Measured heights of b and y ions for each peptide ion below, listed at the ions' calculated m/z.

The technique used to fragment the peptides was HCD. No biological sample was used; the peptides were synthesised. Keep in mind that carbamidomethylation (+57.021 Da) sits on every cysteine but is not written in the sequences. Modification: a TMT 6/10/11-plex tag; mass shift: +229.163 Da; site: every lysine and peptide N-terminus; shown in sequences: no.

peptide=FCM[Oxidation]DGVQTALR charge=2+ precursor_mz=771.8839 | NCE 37
175.119:51% y1
288.203:5% y2
359.240:9% y3
377.239:27% b1
460.288:6% y4
537.269:15% b2
588.346:5% y5
684.305:1% b3
687.415:2% y6
744.436:100% y7
799.332:6% b4
856.353:8% b5
859.463:14% y8
955.422:9% b6
1083.480:2% b7
1166.529:2% y10
1184.528:1% b8
1255.565:1% b9

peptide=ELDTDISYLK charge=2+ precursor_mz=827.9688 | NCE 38
359.213:54% b1
376.276:67% y1
472.297:18% b2
489.360:30% y2
587.324:66% b3
652.423:20% y3
688.371:9% b4
739.455:38% y4
803.398:100% b5
852.539:31% y5
916.482:22% b6
967.566:8% y6
1003.515:26% b7
1068.614:18% y7
1166.578:11% b8
1183.641:5% y8
1279.662:10% b9
1296.725:9% y9

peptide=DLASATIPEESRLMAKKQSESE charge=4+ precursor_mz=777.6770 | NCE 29
345.197:25% b1
458.281:12% b2
529.318:25% b3
616.350:12% b4
618.017:50% y12^3+
661.031:25% y13^3+
687.387:38% b5
736.396:100% y15^3+
788.435:62% b6
901.519:25% b7
1104.091:100% y15^2+

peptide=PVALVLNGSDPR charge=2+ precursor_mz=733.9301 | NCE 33
175.119:6% y1
272.172:100% y2
426.291:3% b2
497.328:5% b3
610.413:6% b4
709.481:10% b5
822.565:5% b6
936.608:2% b7
1195.688:29% b10

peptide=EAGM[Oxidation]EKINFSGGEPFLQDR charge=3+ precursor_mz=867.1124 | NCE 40
175.119:100% y1
290.146:9% y2
359.213:55% b1
418.204:11% y3
430.250:20% b2
487.271:22% b3
531.289:10% y4
560.807:6% b6^2+
617.349:4% b7^2+
674.371:5% b8^2+
678.357:5% y5
747.905:2% b9^2+
763.349:2% b5
775.410:81% y6
848.442:3% b12^2+
904.452:6% y7
912.964:5% b13^2+
918.994:7% y14^2+
961.474:8% y8
983.515:7% y15^2+
1018.495:23% y9
1105.527:27% y10
1155.596:1% b17^2+
1252.596:15% y11
1366.639:21% y12
1479.723:8% y13

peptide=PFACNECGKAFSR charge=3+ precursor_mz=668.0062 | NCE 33
175.119:75% y1
262.151:18% y2
409.219:15% y3
419.261:8% y5^2+
447.772:16% y6^2+
474.291:43% b2
480.257:19% y4
527.787:100% y7^2+
545.328:45% b3
592.308:15% y8^2+
649.330:20% y9^2+
705.359:35% b4
729.345:26% y10^2+
761.881:38% b9^2+
764.864:33% y11^2+
797.400:42% b10^2+
819.402:24% b5
838.398:28% y12^2+
870.934:23% b11^2+
894.536:8% y6
914.450:55% b12^2+
948.445:31% b6
1054.567:10% y7
1108.475:5% b7

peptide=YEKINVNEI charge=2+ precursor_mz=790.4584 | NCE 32
375.187:3% y3
393.234:9% b1
496.813:13% b4^2+
522.276:11% b2
553.834:57% b5^2+
603.368:41% b6^2+
660.390:66% b7^2+
724.911:100% b8^2+
879.534:6% b3
992.618:4% b4
1058.641:6% y7
1106.661:7% b5
1187.683:4% y8
1205.729:4% b6
1319.772:2% b7

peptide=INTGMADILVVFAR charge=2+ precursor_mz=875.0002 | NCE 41
175.119:52% y1
246.156:10% y2
343.254:44% b1
393.224:12% y3
457.297:25% b2
492.293:12% y4
558.345:10% b3
591.361:9% y5
615.366:30% b4
704.445:9% y6
746.407:20% b5
817.529:66% y7
932.471:100% b7
1003.594:8% y9
1045.555:33% b8
1134.634:4% y10
1158.639:19% b9
1191.655:12% y11
1257.707:6% b10
1292.703:9% y12
1356.776:2% b11
1406.746:19% y13

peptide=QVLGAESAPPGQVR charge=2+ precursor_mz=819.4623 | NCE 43
175.119:28% y1
274.187:6% y2
358.229:100% b1
402.246:3% y3
457.297:36% b2
459.267:2% y4
556.320:5% y5
570.381:15% b3
627.403:15% b4
653.373:21% y6
698.440:10% b5
724.410:5% y7
811.442:11% y8
827.482:9% b6
914.514:7% b7
940.485:2% y9
985.552:3% b8
1011.522:2% y10
1068.543:7% y11
1181.627:6% y12
1280.696:3% y13

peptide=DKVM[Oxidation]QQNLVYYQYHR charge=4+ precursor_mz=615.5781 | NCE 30
156.593:1% y2^2+
175.119:15% y1
238.124:1% y3^2+
302.154:2% y4^2+
312.178:8% y2
345.197:4% b1
351.731:5% b2^2+
383.685:9% y5^2+
401.265:35% b3^2+
465.217:18% y6^2+
474.783:52% b4^2+
475.241:10% y3
514.751:5% y7^2+
538.812:30% b5^2+
602.842:28% b6^2+
603.300:26% y4
659.863:100% b7^2+
716.405:57% b8^2+
765.939:24% b9^2+
766.363:25% y5
847.471:6% b10^2+
929.426:61% y6
1028.495:19% y7
1141.579:2% y8
1255.622:2% y9

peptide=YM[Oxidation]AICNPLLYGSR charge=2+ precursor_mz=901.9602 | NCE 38
175.119:57% y1
262.151:8% y2
319.172:24% y3
393.234:100% b1
482.236:32% y4
540.269:22% b2
595.320:22% y5
611.306:19% b3
708.404:5% y6
724.390:24% b4
805.457:49% y7
884.421:8% b5
919.500:27% y8
998.464:35% b6
1079.530:38% y9
1192.614:22% y10
1208.600:3% b8
1263.651:30% y11

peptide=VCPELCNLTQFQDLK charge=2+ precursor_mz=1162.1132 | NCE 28
329.239:43% b1
376.276:43% y1
489.269:57% b2
489.360:100% y2
604.387:14% y3
715.365:14% b4
828.449:14% b5
879.514:14% y5
997.997:14% y14^2+
1108.620:14% y7

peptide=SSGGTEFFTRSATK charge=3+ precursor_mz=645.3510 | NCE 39
317.202:35% b1
376.276:63% y1
396.250:6% y5^2+
404.234:16% b2
446.774:6% y6^2+
461.256:9% b3
477.323:42% y2
518.277:16% b4
520.309:7% y7^2+
548.361:33% y3
593.843:55% y8^2+
619.325:27% b5
635.393:77% y4
650.330:18% b10^2+
658.364:4% y9^2+
693.846:6% b11^2+
729.365:4% b12^2+
737.399:6% y11^2+
748.367:100% b6
765.909:20% y12^2+
779.889:5% b13^2+
809.425:25% y13^2+
895.436:43% b7
1042.504:10% b8
1143.552:4% b9
1186.678:3% y8